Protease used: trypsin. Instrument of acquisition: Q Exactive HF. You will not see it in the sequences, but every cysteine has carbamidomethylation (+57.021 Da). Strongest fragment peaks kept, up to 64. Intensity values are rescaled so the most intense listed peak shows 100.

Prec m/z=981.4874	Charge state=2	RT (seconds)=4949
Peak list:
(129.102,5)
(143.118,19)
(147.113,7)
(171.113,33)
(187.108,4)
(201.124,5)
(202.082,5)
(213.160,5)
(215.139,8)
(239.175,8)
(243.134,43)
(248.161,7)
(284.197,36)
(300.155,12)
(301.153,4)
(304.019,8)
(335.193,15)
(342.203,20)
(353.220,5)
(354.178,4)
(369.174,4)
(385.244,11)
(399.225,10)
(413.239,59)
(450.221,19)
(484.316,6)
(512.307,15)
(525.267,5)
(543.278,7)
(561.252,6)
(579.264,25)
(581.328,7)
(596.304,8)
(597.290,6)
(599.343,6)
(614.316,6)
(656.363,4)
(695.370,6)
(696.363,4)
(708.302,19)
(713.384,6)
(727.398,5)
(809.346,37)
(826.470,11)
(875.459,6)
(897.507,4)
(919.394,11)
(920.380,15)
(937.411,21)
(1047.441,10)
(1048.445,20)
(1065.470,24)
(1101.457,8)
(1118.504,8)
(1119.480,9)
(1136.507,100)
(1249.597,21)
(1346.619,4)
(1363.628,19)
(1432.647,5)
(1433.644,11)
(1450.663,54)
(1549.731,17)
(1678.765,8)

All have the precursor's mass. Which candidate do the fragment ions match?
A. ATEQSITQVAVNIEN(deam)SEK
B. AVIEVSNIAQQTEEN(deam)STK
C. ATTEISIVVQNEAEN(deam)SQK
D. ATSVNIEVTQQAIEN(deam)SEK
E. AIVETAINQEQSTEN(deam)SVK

B, that is, AVIEVSNIAQQTEEN(deam)STK. Matches (b and y ions) = 1 for A, 23 for B, 3 for C, 1 for D and 5 for E.

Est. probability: 0.99
Assignments:
ion	m/z
y1-H2O	129.102
a2	143.118
y1	147.113
b2	171.113
int VS	187.108
int SN	202.082
int VI	213.160
int IE-CO	215.139
int IE	243.134
y2	248.161
b3	284.197
int VSN	301.153
y3	335.193
int VIE	342.203
a4	385.244
b4	413.239
y4	450.221
a5	484.316
b5	512.307
y5-H2O	561.252
y5	579.264
b6-H2O	581.328
b6	599.343
b7-H2O	695.370
b7-NH3	696.363
y6	708.302
b7	713.384
y7	809.346
b8	826.470
b9	897.507
y8-H2O	919.394
y8-NH3	920.380
y8	937.411
y9-NH3	1048.445
y9	1065.470
y10-H2O	1118.504
y10-NH3	1119.480
y10	1136.507
y11	1249.597
y12-NH3	1346.619
y12	1363.628
y13-H2O	1432.647
y13-NH3	1433.644
y13	1450.663
y14	1549.731
y15	1678.765